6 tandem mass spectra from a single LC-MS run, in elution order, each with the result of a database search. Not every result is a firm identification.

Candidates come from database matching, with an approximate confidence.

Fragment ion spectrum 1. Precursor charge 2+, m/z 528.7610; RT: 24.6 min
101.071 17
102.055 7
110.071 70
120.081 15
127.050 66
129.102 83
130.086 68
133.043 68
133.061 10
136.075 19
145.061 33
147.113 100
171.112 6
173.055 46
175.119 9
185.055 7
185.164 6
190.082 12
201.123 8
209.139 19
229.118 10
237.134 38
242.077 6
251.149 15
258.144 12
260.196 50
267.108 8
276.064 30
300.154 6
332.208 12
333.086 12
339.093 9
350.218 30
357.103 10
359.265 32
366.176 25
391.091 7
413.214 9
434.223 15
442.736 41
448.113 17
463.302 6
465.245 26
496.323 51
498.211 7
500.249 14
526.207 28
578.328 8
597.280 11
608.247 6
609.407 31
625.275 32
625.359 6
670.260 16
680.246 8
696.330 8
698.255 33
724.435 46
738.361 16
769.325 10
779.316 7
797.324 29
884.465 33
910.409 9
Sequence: GDC(+57.02)DIHVLK (confident, 99%)
Matched intensity: 77%
Neutral mass: 1055.507 Da
Assigned peaks: immonium H at 110.07, y1-H2O at 129.10, y1-NH3 at 130.09, immonium C(cam) at 133.04, a2 at 145.06, y1 at 147.11, b2 at 173.06, internal DI-CO at 201.12, internal HV-CO at 209.14, internal DI at 229.12, internal HV at 237.13, internal IH at 251.15, y2 at 260.20, internal DC(+57.02) at 276.06, b3 at 333.09, internal IHV at 350.22, y3 at 359.27, internal DIH at 366.18, internal DC(+57.02)D at 391.09, y7-NH3++ at 434.22, y7++ at 442.74, b4 at 448.11, internal IHVL at 463.30, internal DIHV at 465.25, y4 at 496.32, y8++ at 500.25, internal C(+57.02)DIH at 526.21, y5 at 609.41, a6 at 670.26, b6-H2O at 680.25, b6 at 698.26, y6 at 724.44, a7 at 769.33, b7-H2O at 779.32, b7 at 797.32, y7 at 884.47, b8 at 910.41

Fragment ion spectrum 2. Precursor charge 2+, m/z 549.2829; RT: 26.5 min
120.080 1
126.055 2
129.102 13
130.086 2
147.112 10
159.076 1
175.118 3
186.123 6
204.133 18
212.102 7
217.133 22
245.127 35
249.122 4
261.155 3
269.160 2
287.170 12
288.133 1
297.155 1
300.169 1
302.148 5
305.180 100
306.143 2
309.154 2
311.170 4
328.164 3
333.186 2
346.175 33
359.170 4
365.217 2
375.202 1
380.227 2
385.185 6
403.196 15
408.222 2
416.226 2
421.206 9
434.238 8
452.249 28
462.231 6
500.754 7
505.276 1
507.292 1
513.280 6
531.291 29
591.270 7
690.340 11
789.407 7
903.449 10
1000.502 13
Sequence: PPNVVEESAR (probable, 90%)
Matched intensity: 15%
Neutral mass: 1096.551 Da
Assigned peaks: y1 at 175.12, b3 at 309.15, y3 at 333.19, a4 at 380.23, b4 at 408.22, y4 at 462.23, y9++ at 500.75, b5 at 507.29, y5 at 591.27, y6 at 690.34, y7 at 789.41, y8 at 903.45, y9 at 1000.50

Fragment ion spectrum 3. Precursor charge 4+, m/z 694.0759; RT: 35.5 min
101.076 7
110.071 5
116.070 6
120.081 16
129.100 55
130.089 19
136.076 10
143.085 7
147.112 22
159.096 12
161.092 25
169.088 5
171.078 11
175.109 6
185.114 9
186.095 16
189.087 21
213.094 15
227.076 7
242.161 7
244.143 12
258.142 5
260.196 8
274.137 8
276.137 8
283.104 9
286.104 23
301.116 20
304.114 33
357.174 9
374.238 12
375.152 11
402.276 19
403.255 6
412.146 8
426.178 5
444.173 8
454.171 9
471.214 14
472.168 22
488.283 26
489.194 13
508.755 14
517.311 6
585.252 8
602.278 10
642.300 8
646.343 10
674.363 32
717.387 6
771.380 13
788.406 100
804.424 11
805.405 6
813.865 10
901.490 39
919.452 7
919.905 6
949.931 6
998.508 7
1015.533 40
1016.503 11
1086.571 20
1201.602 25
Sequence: QDGQFSVLFTK(+57.02)C(+57.02)DSSPDSAEDVRK (unlikely, 35%) or other (likely, 65%)
Neutral mass: 2772.274 Da
Assigned peaks: immonium F at 120.08, y1 at 147.11, b3-H2O at 283.10, b3 at 301.12, y3 at 402.28, b4-NH3 at 412.15, y9++ at 508.76, y4 at 517.31, y5 at 646.34, y6 at 717.39, y7 at 804.42, y8 at 919.45, y16++ at 949.93, y9-H2O at 998.51, y9 at 1016.50

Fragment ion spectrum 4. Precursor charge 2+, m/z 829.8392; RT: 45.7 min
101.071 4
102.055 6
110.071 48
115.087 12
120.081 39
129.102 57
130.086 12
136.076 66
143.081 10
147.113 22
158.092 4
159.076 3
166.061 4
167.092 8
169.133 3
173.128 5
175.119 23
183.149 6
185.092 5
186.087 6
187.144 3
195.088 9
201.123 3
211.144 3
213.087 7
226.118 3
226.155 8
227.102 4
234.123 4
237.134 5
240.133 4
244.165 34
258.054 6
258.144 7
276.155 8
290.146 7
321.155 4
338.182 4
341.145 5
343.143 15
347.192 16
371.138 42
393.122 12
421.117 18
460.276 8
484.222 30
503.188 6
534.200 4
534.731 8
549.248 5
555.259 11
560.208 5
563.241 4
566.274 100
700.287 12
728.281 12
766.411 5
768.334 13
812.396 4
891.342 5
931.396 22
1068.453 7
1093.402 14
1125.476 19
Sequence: C(+57.02)N(-17.03)YLGHYSDPMYR (likely, 75%) or other (unlikely, 25%)
Neutral mass: 1657.664 Da
Assigned peaks: immonium H at 110.07, immonium Y at 136.08, y1-NH3 at 158.09, internal GH-CO at 167.09, y1 at 175.12, internal DP-CO at 185.09, internal GH at 195.09, internal DP at 213.09, b2 at 258.05, y2-NH3 at 321.16, y2 at 338.18, a3 at 393.12, b3 at 421.12, internal HYSD at 503.19, b4 at 534.20, y8++ at 534.73, y4-NH3 at 549.25, y9++ at 563.24, y4 at 566.27, a6 at 700.29, b6 at 728.28, y6 at 768.33, b7 at 891.34, y7 at 931.40, y8 at 1068.45, b9 at 1093.40, y9 at 1125.48

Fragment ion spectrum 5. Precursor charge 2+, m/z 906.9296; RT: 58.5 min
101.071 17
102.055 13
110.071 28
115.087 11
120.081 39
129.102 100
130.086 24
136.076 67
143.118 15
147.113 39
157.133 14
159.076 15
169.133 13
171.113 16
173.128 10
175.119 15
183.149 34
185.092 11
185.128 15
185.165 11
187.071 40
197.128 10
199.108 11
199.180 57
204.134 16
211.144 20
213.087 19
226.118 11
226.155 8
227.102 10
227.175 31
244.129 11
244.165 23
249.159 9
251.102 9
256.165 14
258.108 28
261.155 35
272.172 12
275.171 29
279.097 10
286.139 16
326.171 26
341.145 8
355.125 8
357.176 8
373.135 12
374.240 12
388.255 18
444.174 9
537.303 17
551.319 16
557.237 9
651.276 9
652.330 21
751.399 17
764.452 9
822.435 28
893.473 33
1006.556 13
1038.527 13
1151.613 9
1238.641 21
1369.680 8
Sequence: GEADAMSLD(-18.01)GGYLYIAGK (probable, 85%) or other (unlikely, 15%)
Matched intensity: 38%
Neutral mass: 1811.845 Da
Assigned peaks: immonium E at 102.06, y1-H2O at 129.10, y1-NH3 at 130.09, immonium Y at 136.08, y1 at 147.11, a2 at 159.08, b2 at 187.07, y2 at 204.13, b3 at 258.11, y3 at 275.17, b4-H2O at 355.13, b4 at 373.14, y4 at 388.26, b5 at 444.17, y5 at 551.32, y10 at 1038.53, y11 at 1151.61, y12 at 1238.64, y13 at 1369.68

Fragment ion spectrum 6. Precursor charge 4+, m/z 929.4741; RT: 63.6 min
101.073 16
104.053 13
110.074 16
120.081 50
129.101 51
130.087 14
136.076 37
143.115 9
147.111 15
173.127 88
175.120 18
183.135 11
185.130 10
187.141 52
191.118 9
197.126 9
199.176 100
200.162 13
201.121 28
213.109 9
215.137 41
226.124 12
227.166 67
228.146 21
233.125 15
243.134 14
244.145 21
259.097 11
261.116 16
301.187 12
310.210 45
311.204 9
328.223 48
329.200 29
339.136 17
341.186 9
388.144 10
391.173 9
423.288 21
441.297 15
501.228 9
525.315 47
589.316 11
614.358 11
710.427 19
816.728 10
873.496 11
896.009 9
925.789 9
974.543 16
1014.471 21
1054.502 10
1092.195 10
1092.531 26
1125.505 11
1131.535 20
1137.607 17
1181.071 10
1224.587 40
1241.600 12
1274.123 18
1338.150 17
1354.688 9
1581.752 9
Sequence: IITILEEEVQVSVCGLYTYGKPVPGRVTM(+15.99)NMCR (possible, 40%) or IITILEEEVQVSVCGLYTYGKPVPGRVTMNM(+15.99)CR (unlikely, 25%) or IITILEEEVQVSVCGLYTYGKPVP(+15.99)GRVTMNMCR (unlikely, 20%) or other (unlikely, 15%)
The site of the modification is ambiguous.
Neutral mass: 3713.867 Da
Assigned peaks (best match): immonium M at 104.05, immonium Y at 136.08, y1 at 175.12, b3-H2O at 310.21, b3 at 328.22, y22+++ at 816.73, y28+++ at 1054.50, y29+++ at 1092.20, y29+++ iso1 at 1092.53, y20++ at 1131.54, y21++ at 1181.07, y22++ at 1224.59, y23++ at 1274.12, y24++ at 1338.15

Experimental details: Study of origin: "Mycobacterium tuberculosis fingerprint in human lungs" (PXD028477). Species listed for the study: Homo sapiens and Mycobacterium tuberculosis H37Rv. Experimental condition: material: exhaled breath condensate; extract: total protein, trypsin digest. Proteins were cut into peptides with trypsin. Recorded on Q Exactive HF-X.